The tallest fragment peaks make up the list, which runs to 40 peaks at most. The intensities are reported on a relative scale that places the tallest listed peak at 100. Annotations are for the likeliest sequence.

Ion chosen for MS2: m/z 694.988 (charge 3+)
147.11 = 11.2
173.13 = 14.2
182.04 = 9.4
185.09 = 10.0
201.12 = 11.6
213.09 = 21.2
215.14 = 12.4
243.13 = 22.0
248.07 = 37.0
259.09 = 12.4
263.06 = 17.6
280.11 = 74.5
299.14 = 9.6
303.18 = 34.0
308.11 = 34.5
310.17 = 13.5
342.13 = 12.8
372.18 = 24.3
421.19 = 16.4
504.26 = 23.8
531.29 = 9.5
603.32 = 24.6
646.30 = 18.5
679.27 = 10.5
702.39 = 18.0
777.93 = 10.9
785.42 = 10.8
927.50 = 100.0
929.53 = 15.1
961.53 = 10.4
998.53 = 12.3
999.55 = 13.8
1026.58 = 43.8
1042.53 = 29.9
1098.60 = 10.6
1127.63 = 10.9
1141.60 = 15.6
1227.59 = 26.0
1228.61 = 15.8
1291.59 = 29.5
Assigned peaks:
147.11	y1 +K
310.17	y2 +Y
504.26	y4 +GH
603.32	y5 +V
702.39	y6 +V
1291.59	y11
646.30	y11²⁺
308.11	b2 +C(cam)F
421.19	b3 +I
679.27	b5 +EE
785.42	y7-CH4SO
1227.59	y11-CH4SO
280.11	a2
342.13	internal PDE
372.18	internal IEE
Plausible peptides:
#1 C(cam)FIEEIPDETM(ox)VVGHYK - 99%
Mods: carbamidomethylation on C1 and oxidation on M11
Formula: C92H139N21O30S2
Calculated monoisotopic mass: 2081.9438 Da
Protein: TMED4_9_11 (MEDL_44841, A0A8S3TF10)
Position in protein: 31-47
Residues whose order the peaks leave open: C1-F2, P7-M11, G14-H15
Probable co-eluting peptide: SC(cam)VDPWLLDQR/2 at m/z 694.84, with b2 248.07, y2 303.18, y4 531.29, y7 927.50, y8 1042.53, y9 1141.60

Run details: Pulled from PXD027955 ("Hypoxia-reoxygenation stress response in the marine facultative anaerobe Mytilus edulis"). Organism(s): Mytilus edulis. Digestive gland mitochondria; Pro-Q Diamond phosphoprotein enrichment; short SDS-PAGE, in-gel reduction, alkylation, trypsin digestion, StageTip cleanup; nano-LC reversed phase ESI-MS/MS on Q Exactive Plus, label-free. Sample conditions: material: digestive gland mitochondria; extract: phosphoprotein enrichment; treatment: normoxic control. For digestion, trypsin was used.